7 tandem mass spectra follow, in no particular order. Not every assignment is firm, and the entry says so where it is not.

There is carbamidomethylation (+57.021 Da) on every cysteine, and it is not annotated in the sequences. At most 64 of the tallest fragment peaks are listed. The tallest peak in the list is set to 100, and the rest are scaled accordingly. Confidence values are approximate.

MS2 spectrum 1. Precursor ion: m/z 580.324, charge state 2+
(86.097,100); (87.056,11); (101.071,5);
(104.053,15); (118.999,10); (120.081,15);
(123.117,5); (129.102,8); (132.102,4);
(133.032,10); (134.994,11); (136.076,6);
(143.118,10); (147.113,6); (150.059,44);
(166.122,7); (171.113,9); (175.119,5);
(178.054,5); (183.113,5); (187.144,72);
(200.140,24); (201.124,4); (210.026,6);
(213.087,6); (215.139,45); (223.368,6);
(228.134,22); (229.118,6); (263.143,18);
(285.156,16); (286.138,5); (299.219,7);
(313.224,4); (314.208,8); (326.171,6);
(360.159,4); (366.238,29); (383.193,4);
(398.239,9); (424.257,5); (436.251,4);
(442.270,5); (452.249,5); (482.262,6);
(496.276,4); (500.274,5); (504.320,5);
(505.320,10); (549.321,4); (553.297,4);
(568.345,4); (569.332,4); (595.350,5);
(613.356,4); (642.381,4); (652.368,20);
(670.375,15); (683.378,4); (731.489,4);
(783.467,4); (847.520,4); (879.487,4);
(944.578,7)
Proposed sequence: TLVEGLGINLM
Estimated confidence: confident, 99%
Modifications: none
Explained intensity: 67%
Organism: Saccharomyces cerevisiae
Precursor neutral mass: 1158.633 Da
Peaks accounted for:
(86.097,100) imm(L/I); (87.056,11) imm(N); (101.071,5) ?;
(104.053,15) imm(M); (118.999,10) ?; (120.081,15) ?;
(123.117,5) ?; (129.102,8) ?; (132.102,4) ?;
(133.032,10) ?; (134.994,11) ?; (136.076,6) ?;
(143.118,10) internal-GL-CO; (147.113,6) ?; (150.059,44) y1;
(166.122,7) ?; (171.113,9) internal-GL; (175.119,5) ?;
(178.054,5) ?; (183.113,5) ?; (187.144,72) a2;
(200.140,24) internal-IN-CO; (201.124,4) internal-VE-CO; (210.026,6) ?;
(213.087,6) ?; (215.139,45) b2; (223.368,6) ?;
(228.134,22) internal-IN; (229.118,6) internal-VE; (263.143,18) y2;
(285.156,16) internal-GIN; (286.138,5) internal-VEG; (299.219,7) ?;
(313.224,4) ?; (314.208,8) b3; (326.171,6) ?;
(360.159,4) y3-NH3; (366.238,29) ?; (383.193,4) ?;
(398.239,9) internal-LGIN; (424.257,5) ?; (436.251,4) ?;
(442.270,5) ?; (452.249,5) ?; (482.262,6) b5-H2O;
(496.276,4) ?; (500.274,5) b5; (504.320,5) ?;
(505.320,10) ?; (549.321,4) ?; (553.297,4) ?;
(568.345,4) ?; (569.332,4) ?; (595.350,5) b6-H2O;
(613.356,4) b6; (642.381,4) a7; (652.368,20) b7-H2O;
(670.375,15) b7; (683.378,4) ?; (731.489,4) ?;
(783.467,4) b8; (847.520,4) ?; (879.487,4) b9-H2O;
(944.578,7) ?

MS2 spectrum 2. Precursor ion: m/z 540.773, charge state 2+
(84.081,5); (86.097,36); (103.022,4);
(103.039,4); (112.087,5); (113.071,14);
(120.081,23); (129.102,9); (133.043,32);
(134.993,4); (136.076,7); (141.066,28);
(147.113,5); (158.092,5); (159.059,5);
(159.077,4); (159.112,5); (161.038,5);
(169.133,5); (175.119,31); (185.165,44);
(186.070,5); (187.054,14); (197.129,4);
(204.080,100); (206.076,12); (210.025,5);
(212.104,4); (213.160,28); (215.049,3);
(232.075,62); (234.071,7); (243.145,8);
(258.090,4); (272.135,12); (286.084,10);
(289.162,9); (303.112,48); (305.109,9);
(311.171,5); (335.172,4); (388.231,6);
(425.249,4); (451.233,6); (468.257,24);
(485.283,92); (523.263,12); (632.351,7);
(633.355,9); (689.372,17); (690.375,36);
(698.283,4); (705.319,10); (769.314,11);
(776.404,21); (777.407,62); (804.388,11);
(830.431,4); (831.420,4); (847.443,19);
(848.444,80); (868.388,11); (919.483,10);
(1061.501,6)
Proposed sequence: VLVAM[Oxidation]DW[Dioxidation]AK
Estimated confidence: unlikely, 35%
Precursor neutral mass: 1079.531 Da
Peaks accounted for:
(84.081,5) imm(K-NH3); (86.097,36) imm(L/I); (103.022,4) ?;
(103.039,4) ?; (112.087,5) ?; (113.071,14) ?;
(120.081,23) ?; (129.102,9) y1-H2O; (133.043,32) ?;
(134.993,4) ?; (136.076,7) ?; (141.066,28) ?;
(147.113,5) y1; (158.092,5) ?; (159.059,5) ?;
(159.077,4) ?; (159.112,5) ?; (161.038,5) ?;
(169.133,5) ?; (175.119,31) ?; (185.165,44) a2;
(186.070,5) ?; (187.054,14) ?; (197.129,4) ?;
(204.080,100) ?; (206.076,12) ?; (210.025,5) ?;
(212.104,4) ?; (213.160,28) b2; (215.049,3) ?;
(232.075,62) ?; (234.071,7) ?; (243.145,8) ?;
(258.090,4) ?; (272.135,12) ?; (286.084,10) ?;
(289.162,9) ?; (303.112,48) ?; (305.109,9) ?;
(311.171,5) ?; (335.172,4) ?; (388.231,6) ?;
(425.249,4) ?; (451.233,6) ?; (468.257,24) ?;
(485.283,92) ?; (523.263,12) ?; (632.351,7) ?;
(633.355,9) ?; (689.372,17) ?; (690.375,36) ?;
(698.283,4) y5; (705.319,10) y6-CH4SO; (769.314,11) y6;
(776.404,21) ?; (777.407,62) ?; (804.388,11) y7-CH4SO;
(830.431,4) ?; (831.420,4) ?; (847.443,19) ?;
(848.444,80) ?; (868.388,11) y7; (919.483,10) ?;
(1061.501,6) ?

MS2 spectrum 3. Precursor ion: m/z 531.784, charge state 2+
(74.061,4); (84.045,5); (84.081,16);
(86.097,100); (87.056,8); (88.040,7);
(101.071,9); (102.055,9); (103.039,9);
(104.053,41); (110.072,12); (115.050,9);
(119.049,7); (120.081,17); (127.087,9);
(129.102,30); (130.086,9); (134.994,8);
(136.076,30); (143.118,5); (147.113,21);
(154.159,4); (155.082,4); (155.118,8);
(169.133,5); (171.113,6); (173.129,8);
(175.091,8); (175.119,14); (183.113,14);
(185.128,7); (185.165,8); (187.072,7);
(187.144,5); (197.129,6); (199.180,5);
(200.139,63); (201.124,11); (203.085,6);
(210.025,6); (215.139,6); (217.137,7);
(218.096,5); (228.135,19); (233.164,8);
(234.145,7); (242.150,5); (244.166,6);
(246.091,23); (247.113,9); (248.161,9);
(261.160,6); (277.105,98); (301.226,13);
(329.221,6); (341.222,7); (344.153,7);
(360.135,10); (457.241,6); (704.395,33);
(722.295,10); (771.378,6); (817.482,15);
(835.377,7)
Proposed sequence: [Carbamyl]-AMLSQQITK
Estimated confidence: likely, 80%
Precursor neutral mass: 1061.553 Da
Peaks accounted for:
(74.061,4) imm(T); (84.045,5) imm(Q-NH3); (84.081,16) imm(K-NH3);
(86.097,100) imm(L/I); (87.056,8) a1; (88.040,7) ?;
(101.071,9) imm(Q); (102.055,9) ?; (103.039,9) ?;
(104.053,41) imm(M); (110.072,12) ?; (115.050,9) b1;
(119.049,7) ?; (120.081,17) ?; (127.087,9) ?;
(129.102,30) y1-H2O; (130.086,9) y1-NH3; (134.994,8) ?;
(136.076,30) ?; (143.118,5) ?; (147.113,21) y1;
(154.159,4) ?; (155.082,4) ?; (155.118,8) ?;
(169.133,5) ?; (171.113,6) ?; (173.129,8) ?;
(175.091,8) ?; (175.119,14) ?; (183.113,14) ?;
(185.128,7) ?; (185.165,8) ?; (187.072,7) ?;
(187.144,5) ?; (197.129,6) ?; (199.180,5) ?;
(200.139,63) ?; (201.124,11) ?; (203.085,6) ?;
(210.025,6) ?; (215.139,6) ?; (217.137,7) ?;
(218.096,5) a2; (228.135,19) ?; (233.164,8) ?;
(234.145,7) ?; (242.150,5) ?; (244.166,6) ?;
(246.091,23) b2; (247.113,9) ?; (248.161,9) y2;
(261.160,6) ?; (277.105,98) ?; (301.226,13) ?;
(329.221,6) ?; (341.222,7) ?; (344.153,7) ?;
(360.135,10) ?; (457.241,6) internal-LSQQ; (704.395,33) y6;
(722.295,10) ?; (771.378,6) ?; (817.482,15) y7;
(835.377,7) ?

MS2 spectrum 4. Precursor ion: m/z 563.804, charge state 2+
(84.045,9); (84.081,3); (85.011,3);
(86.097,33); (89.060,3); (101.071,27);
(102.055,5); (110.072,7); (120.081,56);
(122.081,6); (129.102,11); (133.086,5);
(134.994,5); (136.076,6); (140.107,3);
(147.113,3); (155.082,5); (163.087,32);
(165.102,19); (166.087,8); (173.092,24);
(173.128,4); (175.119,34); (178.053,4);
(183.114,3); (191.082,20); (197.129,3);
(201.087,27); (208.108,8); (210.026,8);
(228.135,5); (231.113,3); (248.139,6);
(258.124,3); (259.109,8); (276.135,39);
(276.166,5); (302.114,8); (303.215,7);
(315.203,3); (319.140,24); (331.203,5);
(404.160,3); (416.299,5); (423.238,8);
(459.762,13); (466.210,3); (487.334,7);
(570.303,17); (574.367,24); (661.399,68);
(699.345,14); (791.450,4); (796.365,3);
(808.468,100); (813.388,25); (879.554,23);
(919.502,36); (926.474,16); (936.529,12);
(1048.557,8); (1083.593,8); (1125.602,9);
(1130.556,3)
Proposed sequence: [Carbamyl]-FQFSSALKR
Estimated confidence: probable, 85%
Modifications: carbamylation on the N-terminus
Explained intensity: 63%
Organism: Saccharomyces cerevisiae
Precursor neutral mass: 1125.593 Da
Peaks accounted for:
(84.045,9) imm(Q-NH3); (84.081,3) imm(K-NH3); (85.011,3) ?;
(86.097,33) imm(L/I); (89.060,3) ?; (101.071,27) imm(Q);
(102.055,5) ?; (110.072,7) ?; (120.081,56) imm(F);
(122.081,6) ?; (129.102,11) ?; (133.086,5) ?;
(134.994,5) ?; (136.076,6) ?; (140.107,3) ?;
(147.113,3) ?; (155.082,5) ?; (163.087,32) a1;
(165.102,19) ?; (166.087,8) ?; (173.092,24) ?;
(173.128,4) ?; (175.119,34) y1; (178.053,4) ?;
(183.114,3) ?; (191.082,20) b1; (197.129,3) ?;
(201.087,27) ?; (208.108,8) ?; (210.026,8) ?;
(228.135,5) ?; (231.113,3) ?; (248.139,6) internal-QF-CO;
(258.124,3) ?; (259.109,8) ?; (276.135,39) internal-QF;
(276.166,5) ?; (302.114,8) b2-NH3; (303.215,7) y2;
(315.203,3) ?; (319.140,24) b2; (331.203,5) y6++;
(404.160,3) ?; (416.299,5) y3; (423.238,8) ?;
(459.762,13) y8-H2O++; (466.210,3) b3; (487.334,7) y4;
(570.303,17) ?; (574.367,24) y5; (661.399,68) y6;
(699.345,14) ?; (791.450,4) y7-NH3; (796.365,3) ?;
(808.468,100) y7; (813.388,25) ?; (879.554,23) ?;
(919.502,36) y8-NH3; (926.474,16) ?; (936.529,12) y8;
(1048.557,8) ?; (1083.593,8) ?; (1125.602,9) ?;
(1130.556,3) ?

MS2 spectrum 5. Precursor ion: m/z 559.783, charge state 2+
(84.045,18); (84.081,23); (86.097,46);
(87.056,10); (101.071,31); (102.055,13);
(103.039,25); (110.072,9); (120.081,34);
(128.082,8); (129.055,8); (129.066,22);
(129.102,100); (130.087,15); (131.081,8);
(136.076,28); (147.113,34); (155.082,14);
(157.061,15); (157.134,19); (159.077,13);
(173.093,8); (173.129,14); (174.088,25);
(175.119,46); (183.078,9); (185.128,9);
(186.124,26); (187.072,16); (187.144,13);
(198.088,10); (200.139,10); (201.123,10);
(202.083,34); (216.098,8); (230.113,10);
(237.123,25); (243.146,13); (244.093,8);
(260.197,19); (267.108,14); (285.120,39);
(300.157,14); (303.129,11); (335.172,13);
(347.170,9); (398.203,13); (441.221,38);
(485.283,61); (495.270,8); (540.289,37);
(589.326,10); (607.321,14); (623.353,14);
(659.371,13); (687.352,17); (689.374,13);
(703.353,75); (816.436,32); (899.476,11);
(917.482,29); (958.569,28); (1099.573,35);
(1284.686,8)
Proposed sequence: no peptide assigned
Precursor neutral mass: 1117.551 Da

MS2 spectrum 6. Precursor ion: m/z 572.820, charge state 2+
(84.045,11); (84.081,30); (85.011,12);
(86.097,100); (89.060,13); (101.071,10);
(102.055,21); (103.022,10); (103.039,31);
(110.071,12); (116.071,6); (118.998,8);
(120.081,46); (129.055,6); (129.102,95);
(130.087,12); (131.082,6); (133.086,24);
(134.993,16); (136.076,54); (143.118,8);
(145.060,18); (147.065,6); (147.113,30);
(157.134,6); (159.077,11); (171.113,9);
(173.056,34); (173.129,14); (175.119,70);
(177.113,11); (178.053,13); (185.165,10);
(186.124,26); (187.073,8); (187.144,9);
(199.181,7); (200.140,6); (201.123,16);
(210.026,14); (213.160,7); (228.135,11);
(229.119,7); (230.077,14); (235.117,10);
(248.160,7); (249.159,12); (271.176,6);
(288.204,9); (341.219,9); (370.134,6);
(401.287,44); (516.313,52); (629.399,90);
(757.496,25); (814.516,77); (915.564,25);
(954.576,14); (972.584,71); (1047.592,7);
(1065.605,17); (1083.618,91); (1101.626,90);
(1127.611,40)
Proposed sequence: [Carbamyl]-EGTGKLDIIR
Estimated confidence: probable, 90%
Modifications: carbamylation on the N-terminus
Explained intensity: 49%
Organism: Saccharomyces cerevisiae
Precursor neutral mass: 1143.625 Da
Peaks accounted for:
(84.045,11) imm(E-H2O); (84.081,30) imm(K-NH3); (85.011,12) ?;
(86.097,100) imm(L/I); (89.060,13) ?; (101.071,10) ?;
(102.055,21) imm(E); (103.022,10) ?; (103.039,31) ?;
(110.071,12) ?; (116.071,6) ?; (118.998,8) ?;
(120.081,46) ?; (129.055,6) ?; (129.102,95) ?;
(130.087,12) ?; (131.082,6) internal-GT-CO; (133.086,24) ?;
(134.993,16) ?; (136.076,54) ?; (143.118,8) ?;
(145.060,18) a1; (147.065,6) ?; (147.113,30) ?;
(157.134,6) ?; (159.077,11) internal-GT; (171.113,9) ?;
(173.056,34) b1; (173.129,14) ?; (175.119,70) y1;
(177.113,11) ?; (178.053,13) ?; (185.165,10) ?;
(186.124,26) internal-GK; (187.073,8) ?; (187.144,9) ?;
(199.181,7) ?; (200.140,6) ?; (201.123,16) internal-LD-CO;
(210.026,14) ?; (213.160,7) ?; (228.135,11) ?;
(229.119,7) internal-LD; (230.077,14) b2; (235.117,10) ?;
(248.160,7) ?; (249.159,12) ?; (271.176,6) y2-NH3;
(288.204,9) y2; (341.219,9) ?; (370.134,6) b4-H2O;
(401.287,44) y3; (516.313,52) y4; (629.399,90) y5;
(757.496,25) y6; (814.516,77) y7; (915.564,25) y8;
(954.576,14) y9-H2O; (972.584,71) y9; (1047.592,7) ?;
(1065.605,17) ?; (1083.618,91) ?; (1101.626,90) ?;
(1127.611,40) ?

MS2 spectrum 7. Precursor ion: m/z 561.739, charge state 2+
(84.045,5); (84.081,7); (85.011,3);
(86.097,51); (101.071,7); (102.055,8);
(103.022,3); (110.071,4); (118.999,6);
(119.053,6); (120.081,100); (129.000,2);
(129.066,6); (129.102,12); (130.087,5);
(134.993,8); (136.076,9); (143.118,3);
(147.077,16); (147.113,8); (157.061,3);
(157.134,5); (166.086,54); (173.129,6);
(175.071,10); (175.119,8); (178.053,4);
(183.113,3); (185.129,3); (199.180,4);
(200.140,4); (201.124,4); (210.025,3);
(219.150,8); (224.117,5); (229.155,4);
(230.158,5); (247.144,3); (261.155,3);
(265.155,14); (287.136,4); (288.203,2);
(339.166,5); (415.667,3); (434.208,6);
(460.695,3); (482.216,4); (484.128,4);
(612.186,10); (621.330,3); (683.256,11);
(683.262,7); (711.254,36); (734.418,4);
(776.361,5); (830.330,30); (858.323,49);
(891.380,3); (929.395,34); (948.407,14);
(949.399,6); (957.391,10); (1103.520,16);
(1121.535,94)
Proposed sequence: SSGDDQVFVF + a sodium ion in place of a proton (+21.982 Da) (site open)
Estimated confidence: probable, 90%
Organism: Saccharomyces cerevisiae
Precursor neutral mass: 1121.463 Da
Peaks accounted for:
(84.045,5) imm(Q-NH3); (84.081,7) ?; (85.011,3) ?;
(86.097,51) ?; (101.071,7) imm(Q); (102.055,8) ?;
(103.022,3) ?; (110.071,4) ?; (118.999,6) ?;
(119.053,6) ?; (120.081,100) imm(F); (129.000,2) ?;
(129.066,6) ?; (129.102,12) ?; (130.087,5) ?;
(134.993,8) ?; (136.076,9) ?; (143.118,3) ?;
(147.077,16) a2; (147.113,8) ?; (157.061,3) b2-H2O;
(157.134,5) ?; (166.086,54) y1; (173.129,6) ?;
(175.071,10) b2; (175.119,8) ?; (178.053,4) ?;
(183.113,3) ?; (185.129,3) ?; (199.180,4) ?;
(200.140,4) ?; (201.124,4) ?; (210.025,3) ?;
(219.150,8) ?; (224.117,5) ?; (229.155,4) ?;
(230.158,5) ?; (247.144,3) y2-H2O; (261.155,3) ?;
(265.155,14) y2; (287.136,4) ?; (288.203,2) ?;
(339.166,5) ?; (415.667,3) ?; (434.208,6) ?;
(460.695,3) ?; (482.216,4) ?; (484.128,4) b5;
(612.186,10) b6; (621.330,3) ?; (683.256,11) ?;
(683.262,7) a7; (711.254,36) b7; (734.418,4) ?;
(776.361,5) y6; (830.330,30) a8; (858.323,49) b8;
(891.380,3) y7; (929.395,34) a9; (948.407,14) y8;
(949.399,6) ?; (957.391,10) b9; (1103.520,16) ?;
(1121.535,94) ?

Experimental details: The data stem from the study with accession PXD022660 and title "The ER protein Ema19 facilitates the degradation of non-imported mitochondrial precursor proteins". The study's record names Chlamydomonas reinhardtii and Saccharomyces cerevisiae. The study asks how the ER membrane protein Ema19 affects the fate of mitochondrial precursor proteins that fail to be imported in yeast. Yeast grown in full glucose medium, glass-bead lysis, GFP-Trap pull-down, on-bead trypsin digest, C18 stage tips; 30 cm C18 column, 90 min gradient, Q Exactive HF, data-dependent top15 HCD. Enzymatic digestion was performed using trypsin. Data were collected on Q Exactive HF. Fragment m/z values are singly charged equivalents where a charge could be assigned, and as recorded otherwise.